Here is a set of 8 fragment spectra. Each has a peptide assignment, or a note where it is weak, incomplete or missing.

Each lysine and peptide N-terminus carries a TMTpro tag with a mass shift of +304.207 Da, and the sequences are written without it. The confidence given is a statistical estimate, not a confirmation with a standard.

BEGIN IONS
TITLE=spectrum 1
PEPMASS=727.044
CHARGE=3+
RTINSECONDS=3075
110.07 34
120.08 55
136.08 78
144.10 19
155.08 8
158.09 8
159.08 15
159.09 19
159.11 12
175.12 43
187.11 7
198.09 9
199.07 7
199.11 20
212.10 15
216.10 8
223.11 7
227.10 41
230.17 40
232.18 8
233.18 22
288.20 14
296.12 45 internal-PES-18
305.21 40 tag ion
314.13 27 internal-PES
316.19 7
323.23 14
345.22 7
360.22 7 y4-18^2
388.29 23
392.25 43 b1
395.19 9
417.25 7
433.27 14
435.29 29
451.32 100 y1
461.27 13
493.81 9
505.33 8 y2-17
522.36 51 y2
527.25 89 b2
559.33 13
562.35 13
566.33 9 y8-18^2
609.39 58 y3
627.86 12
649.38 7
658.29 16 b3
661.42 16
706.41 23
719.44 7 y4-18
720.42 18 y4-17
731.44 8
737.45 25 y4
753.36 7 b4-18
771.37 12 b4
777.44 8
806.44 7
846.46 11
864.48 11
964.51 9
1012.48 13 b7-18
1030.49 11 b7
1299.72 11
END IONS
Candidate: SC[+31.9898]MLTGTPESVQSAK
Estimated probability: 90%
Monoisotopic mass: 2178.1158 Da
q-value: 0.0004
Order not fixed by the main ion series: T5-T7, P8-V11

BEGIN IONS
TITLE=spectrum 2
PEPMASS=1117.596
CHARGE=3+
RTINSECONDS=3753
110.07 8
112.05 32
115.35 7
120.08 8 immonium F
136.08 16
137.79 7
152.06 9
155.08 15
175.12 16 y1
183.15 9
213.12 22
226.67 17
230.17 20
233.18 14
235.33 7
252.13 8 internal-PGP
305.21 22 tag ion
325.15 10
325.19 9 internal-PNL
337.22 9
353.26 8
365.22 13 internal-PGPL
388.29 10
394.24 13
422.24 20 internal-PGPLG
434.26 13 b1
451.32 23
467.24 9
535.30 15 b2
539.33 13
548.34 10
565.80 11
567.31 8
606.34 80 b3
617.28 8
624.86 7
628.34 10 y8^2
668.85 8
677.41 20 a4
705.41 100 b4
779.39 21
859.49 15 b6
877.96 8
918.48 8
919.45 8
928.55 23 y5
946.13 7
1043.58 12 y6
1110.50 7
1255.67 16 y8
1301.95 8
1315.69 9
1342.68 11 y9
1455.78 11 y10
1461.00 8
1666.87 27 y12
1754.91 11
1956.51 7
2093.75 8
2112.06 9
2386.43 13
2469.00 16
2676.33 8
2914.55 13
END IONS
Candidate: ETAVPGPLGIEDISPNLSPDDKSFSR at M+1
Estimated probability: 75%
Runners-up: ETAVPGPLGIEDISPN[+0.9840]LSPDDKSFSR, 15%

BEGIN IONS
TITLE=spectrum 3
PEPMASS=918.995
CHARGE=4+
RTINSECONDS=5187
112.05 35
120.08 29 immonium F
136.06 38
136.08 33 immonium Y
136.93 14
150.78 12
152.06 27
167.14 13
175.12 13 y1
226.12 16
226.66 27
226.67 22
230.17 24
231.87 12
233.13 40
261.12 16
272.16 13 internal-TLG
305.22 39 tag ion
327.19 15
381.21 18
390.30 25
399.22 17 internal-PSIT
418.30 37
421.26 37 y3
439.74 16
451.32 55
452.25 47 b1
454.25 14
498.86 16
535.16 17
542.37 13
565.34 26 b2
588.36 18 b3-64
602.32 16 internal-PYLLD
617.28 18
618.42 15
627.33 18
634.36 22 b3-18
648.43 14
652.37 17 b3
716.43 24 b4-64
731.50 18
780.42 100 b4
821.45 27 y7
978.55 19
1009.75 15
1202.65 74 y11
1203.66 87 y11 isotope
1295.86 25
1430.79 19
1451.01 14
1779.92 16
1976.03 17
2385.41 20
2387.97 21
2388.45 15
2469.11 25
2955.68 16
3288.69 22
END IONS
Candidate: M[+15.9949]LSQPYLLDPSITLGQYVQPQGVSVVDFVR at M+3
Estimated probability: 80%

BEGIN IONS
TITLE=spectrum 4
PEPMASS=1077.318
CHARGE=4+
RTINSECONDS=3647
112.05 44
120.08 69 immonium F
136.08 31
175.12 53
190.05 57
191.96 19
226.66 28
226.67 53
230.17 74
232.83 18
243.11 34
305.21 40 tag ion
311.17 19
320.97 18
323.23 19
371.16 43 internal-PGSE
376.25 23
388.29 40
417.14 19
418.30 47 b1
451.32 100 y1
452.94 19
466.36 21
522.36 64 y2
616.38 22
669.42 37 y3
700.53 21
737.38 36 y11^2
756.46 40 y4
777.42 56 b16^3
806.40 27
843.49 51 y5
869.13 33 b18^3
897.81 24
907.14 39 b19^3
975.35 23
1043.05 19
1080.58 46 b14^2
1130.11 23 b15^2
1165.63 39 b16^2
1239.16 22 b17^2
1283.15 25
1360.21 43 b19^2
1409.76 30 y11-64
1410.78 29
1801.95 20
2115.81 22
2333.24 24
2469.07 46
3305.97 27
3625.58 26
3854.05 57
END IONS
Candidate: LSEKSVEERDSGSFVAFQNIPGSELM[+15.9949]SSFAK at M+1
Estimated probability: 85%
Monoisotopic mass: 4304.2456 Da
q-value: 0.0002
Order not fixed by the main ion series: S2-F14, P21-M26

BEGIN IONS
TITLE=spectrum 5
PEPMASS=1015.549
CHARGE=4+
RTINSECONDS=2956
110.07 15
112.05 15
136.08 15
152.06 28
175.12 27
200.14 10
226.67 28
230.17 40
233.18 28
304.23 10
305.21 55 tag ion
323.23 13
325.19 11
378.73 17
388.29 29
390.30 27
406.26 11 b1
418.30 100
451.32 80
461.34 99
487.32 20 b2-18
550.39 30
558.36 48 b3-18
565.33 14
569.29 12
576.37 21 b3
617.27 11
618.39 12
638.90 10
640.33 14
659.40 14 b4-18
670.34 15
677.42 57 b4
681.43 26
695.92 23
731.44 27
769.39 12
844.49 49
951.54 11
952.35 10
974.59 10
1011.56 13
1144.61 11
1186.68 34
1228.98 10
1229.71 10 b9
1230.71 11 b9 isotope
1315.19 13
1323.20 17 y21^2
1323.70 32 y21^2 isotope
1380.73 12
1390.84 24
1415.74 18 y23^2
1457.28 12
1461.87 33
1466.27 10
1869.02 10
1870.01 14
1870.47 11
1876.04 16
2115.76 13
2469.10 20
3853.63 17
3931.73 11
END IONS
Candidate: TVATPLN[+0.9840]QVANPNSAIFGGARPREEVVQKEQE
Estimated probability: 20%
Runners-up: TVATPLNQVANPNSAIFGGARPREEVVQKEQE at M+1, 15%; TVATPLNQVAN[+0.9840]PNSAIFGGARPREEVVQKEQE, 5%; TVATPLNQ[+0.9840]VANPNSAIFGGARPREEVVQKEQE, 5%

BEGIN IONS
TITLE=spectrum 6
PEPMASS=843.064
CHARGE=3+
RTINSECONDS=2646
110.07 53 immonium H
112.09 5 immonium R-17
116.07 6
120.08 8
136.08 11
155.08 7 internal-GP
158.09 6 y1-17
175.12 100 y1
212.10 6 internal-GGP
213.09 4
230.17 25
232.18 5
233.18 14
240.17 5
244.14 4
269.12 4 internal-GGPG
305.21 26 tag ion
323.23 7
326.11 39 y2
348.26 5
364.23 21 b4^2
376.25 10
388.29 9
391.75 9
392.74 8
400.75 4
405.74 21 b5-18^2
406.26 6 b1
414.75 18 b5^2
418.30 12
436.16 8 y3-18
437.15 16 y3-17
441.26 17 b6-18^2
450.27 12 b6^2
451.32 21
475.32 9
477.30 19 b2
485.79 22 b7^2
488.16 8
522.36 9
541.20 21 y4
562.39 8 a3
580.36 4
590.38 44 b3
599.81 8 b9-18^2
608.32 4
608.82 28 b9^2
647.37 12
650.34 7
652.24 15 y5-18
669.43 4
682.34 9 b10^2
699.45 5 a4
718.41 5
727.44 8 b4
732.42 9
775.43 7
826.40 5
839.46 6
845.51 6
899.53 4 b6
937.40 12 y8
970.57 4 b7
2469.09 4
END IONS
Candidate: TAIHTAAMDM[+15.9949]LGGPGIESQC[+47.9847]R
Estimated probability: 90%
Monoisotopic mass: 2526.1837 Da
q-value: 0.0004
Order not fixed by the main ion series: M8-D9, L11-G13, P14-E17, S18-Q19

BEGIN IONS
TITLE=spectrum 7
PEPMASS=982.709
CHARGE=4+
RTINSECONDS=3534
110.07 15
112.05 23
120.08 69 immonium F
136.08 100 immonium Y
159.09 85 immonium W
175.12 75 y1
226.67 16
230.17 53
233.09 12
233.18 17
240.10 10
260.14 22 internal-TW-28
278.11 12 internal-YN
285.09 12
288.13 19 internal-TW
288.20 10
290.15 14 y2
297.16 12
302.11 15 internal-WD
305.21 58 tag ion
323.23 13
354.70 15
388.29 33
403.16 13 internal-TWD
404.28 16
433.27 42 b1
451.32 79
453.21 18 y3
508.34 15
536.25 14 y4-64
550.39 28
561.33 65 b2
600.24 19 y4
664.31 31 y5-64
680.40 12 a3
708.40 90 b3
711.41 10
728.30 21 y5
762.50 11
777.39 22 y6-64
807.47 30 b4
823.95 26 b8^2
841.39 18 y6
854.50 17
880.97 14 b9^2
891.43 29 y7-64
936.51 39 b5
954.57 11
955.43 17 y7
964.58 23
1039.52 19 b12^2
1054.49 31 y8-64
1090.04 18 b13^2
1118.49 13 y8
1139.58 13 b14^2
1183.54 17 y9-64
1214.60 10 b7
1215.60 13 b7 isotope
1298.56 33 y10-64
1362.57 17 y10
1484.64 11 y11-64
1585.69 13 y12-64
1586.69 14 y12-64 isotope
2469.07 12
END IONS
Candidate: QQFVEYDKNSDDTVTWDEYNIQM[+15.9949]YDR at M+1
Estimated probability: 99%
Monoisotopic mass: 3925.8238 Da
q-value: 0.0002
Order not fixed by the main ion series: Y6-D7, S10-D12, T15-W16, D17-E18

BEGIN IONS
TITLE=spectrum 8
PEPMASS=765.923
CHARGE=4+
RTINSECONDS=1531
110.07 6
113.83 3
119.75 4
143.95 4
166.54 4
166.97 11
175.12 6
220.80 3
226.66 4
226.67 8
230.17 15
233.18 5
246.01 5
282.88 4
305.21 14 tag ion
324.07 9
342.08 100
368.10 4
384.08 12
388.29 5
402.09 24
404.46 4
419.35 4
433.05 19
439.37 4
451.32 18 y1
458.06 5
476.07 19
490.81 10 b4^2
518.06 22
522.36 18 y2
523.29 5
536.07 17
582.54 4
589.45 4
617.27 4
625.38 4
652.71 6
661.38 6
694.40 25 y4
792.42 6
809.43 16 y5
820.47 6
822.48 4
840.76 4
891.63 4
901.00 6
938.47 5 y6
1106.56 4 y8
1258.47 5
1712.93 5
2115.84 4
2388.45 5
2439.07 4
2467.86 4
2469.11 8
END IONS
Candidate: GKADAGKEGNNPAEN[+0.9840]GDAK
Estimated probability: 90%
Monoisotopic mass: 3059.6630 Da
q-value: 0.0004
Order not fixed by the main ion series: G1-D4, A5-N11, P12-A13, G16-D17

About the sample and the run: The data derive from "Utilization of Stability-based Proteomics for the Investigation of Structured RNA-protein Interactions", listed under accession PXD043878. Organism: Homo sapiens. The sample: strain: LNCaP; material: nuclear lysate. Digest: trypsin. Fragment spectra were generated by HCD and measured on Orbitrap Exploris 480.